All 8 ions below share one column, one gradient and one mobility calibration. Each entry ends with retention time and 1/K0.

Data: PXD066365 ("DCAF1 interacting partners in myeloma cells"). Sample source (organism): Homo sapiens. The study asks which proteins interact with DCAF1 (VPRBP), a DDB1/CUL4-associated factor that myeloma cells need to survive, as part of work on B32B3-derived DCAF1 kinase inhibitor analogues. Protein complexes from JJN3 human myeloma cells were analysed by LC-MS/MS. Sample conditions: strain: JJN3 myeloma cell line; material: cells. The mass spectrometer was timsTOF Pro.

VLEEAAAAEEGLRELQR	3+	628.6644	84.6	0.889
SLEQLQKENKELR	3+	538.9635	40.6	0.814
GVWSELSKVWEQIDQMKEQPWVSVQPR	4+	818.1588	111.8	0.996
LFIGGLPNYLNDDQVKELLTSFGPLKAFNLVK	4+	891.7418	117.2	0.977
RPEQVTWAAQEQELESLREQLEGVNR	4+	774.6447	97.4	0.932
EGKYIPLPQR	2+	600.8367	46.8	0.886
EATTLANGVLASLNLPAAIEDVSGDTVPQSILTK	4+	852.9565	116.4	1.034
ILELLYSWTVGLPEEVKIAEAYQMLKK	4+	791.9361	114.3	1.009